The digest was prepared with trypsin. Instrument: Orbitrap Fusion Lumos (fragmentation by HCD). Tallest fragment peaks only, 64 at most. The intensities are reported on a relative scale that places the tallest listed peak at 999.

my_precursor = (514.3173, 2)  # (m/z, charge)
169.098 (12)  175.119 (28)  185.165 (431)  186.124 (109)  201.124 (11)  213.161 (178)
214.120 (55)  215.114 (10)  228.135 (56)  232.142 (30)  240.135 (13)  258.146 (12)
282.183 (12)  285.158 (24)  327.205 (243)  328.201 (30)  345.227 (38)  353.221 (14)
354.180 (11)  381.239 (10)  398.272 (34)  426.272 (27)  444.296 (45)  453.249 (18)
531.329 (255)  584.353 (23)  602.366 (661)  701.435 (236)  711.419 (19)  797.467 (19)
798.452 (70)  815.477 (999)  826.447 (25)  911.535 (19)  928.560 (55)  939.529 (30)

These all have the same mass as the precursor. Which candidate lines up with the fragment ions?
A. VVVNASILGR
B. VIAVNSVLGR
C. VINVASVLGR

VINVASVLGR (C). How many b and y ions does each candidate match? 4 for A, 8 for B and 12 for C.

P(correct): 0.99
Fragment matches: {"y1": 175.119, "a2": 185.165, "int NV-CO": 186.124, "b2": 213.161, "int NV": 214.120, "y2-NH3": 215.114, "int IN": 228.135, "y2": 232.142, "int VAS-H2O": 240.135, "int VAS": 258.146, "int NVA": 285.158, "b3": 327.205, "y3-NH3": 328.201, "y3": 345.227, "b4": 426.272, "y4": 444.296, "y5": 531.329, "y6-H2O": 584.353, "y6": 602.366, "y7": 701.435, "y8-H2O": 797.467, "y8-NH3": 798.452, "y8": 815.477, "y9-NH3": 911.535, "y9": 928.560}